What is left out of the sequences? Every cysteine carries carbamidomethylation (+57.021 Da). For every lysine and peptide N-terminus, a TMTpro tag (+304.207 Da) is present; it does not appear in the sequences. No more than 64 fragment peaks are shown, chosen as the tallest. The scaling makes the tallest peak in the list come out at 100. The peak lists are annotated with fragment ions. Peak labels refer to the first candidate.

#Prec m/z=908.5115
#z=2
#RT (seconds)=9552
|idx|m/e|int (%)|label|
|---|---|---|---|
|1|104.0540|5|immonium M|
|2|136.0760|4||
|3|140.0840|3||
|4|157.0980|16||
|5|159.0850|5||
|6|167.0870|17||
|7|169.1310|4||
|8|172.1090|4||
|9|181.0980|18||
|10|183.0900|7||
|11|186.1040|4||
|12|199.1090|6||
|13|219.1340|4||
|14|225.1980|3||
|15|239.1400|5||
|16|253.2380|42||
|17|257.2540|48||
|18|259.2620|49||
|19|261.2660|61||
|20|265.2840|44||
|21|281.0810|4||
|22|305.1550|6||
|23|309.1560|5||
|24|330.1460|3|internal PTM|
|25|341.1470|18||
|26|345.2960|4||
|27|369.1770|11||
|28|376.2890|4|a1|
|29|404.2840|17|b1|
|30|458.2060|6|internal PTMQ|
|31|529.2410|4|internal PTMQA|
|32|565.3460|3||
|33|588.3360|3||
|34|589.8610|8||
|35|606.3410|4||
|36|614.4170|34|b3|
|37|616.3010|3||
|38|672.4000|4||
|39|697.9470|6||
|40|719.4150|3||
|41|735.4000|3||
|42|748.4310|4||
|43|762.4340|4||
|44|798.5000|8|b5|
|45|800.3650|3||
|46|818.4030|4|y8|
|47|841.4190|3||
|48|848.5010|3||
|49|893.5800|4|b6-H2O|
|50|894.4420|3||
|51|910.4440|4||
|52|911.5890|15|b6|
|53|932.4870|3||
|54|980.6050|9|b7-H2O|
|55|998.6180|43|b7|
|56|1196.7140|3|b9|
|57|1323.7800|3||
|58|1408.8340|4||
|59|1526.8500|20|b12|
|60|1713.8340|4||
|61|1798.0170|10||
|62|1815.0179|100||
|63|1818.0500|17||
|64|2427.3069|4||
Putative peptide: VPLPSLSPTMQAGTI
Certainty: 99%
Not ruled out: none
Modifications: only the fixed ones | Theoretical neutral mass: 1815.0137 Da | Mass error: -2.9 ppm | Explained intensity: 23% | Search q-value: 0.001 | Protein match: Acetyltransferase component of pyruvate dehydrogenase complex (Dlat, G3H2H5) | Protein positions: 93-107 | Taxon: Cricetulus griseus | Measured neutral mass: 1815.008 Da

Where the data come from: The origin of the sample is Cricetulus griseus. Recorded for this sample: run type: fraction series; strain: CHO-K1 GS; material: cells; extract: tryptic peptides, high pH reversed-phase fraction; fraction: fraction 4. The proteins were cleaved with trypsin. The data come from timsTOF Pro.